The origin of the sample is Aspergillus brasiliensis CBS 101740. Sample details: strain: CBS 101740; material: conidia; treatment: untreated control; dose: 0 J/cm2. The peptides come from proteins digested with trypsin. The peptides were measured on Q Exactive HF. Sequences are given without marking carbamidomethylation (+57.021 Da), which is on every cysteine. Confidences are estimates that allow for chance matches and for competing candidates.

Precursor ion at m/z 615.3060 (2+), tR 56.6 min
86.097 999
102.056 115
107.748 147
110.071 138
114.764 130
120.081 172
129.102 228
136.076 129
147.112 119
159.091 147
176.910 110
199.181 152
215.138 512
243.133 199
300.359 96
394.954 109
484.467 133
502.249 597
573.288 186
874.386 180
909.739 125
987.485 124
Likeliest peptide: EILDWAPEEK (confidence 99%)
PTMs: none | Explained intensity: 70% | Protein match: Phosphotransferase (ASPBRDRAFT_37727, A0A1L9UUM8) | Position in protein: 436-445 | Organism: Aspergillus brasiliensis | Precursor neutral mass: 1228.597 Da
Fragment assignments: 147.112 -> y1+ +K | 502.249 -> y4+ +PEE | 573.288 -> y5+ +A | 874.386 -> y7+ +DW | 987.485 -> y8+ +L | 243.133 -> b2+ +EI | 129.102 -> y1-H2O+ | 102.056 -> a1+ | 215.138 -> a2+ | 86.097 -> imm(L/I) | 159.091 -> imm(W)